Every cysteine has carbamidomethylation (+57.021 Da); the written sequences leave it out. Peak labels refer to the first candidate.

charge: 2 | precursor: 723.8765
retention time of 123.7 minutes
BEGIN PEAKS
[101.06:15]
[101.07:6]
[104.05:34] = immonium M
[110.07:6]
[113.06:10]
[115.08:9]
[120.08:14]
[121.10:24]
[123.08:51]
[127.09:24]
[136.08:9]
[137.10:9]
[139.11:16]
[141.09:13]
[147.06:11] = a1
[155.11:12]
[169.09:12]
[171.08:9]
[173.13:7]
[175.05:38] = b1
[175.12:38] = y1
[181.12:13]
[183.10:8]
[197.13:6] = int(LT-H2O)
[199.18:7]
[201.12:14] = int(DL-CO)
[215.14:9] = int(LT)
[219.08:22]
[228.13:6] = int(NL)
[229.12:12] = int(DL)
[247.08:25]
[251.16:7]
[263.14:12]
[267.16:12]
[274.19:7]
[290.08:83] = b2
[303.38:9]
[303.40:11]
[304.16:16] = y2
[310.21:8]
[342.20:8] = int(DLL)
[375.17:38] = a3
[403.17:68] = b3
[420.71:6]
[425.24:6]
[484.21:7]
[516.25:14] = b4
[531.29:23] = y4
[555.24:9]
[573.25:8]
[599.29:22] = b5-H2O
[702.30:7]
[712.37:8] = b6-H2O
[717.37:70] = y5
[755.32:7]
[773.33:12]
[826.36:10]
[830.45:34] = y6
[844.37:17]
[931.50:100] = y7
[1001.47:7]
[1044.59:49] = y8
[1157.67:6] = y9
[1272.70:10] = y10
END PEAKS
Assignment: [+43.0058]-MDLLTLWNLER (probable, 90%)
PTMs: carbamylation on the N-terminus; Precursor error: +3.3 ppm; Intensity explained: 60%; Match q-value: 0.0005; Protein match: Ornithine carbamoyltransferase (argF, Q6LZS1); Location: 1-11; Taxon: Methanococcus maripaludis; Observed mass: 1445.738 Da; Order taken from the database: N8-L9

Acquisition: Organism: Methanococcus maripaludis. The study asks which genes and proteins of the methanogenic archaeon Methanococcus maripaludis respond to selenium supply. Five replicate cultures grown with selenite (culture 0) were serially passaged eight times in selenium-free medium (cultures 1 to 8), and the proteome and transcriptome of selenium-adequate and selenium-depleted cells were compared. Selenium sources and putative transporter mutants were further tested with a reporter strain. The sample: strain: JJ (DSM 2067); genome: CP026606; material: cells; medium: McSe medium. Peptides were produced with trypsin as the protease. Mass spectrometer: Q Exactive. Fragmentation method: HCD.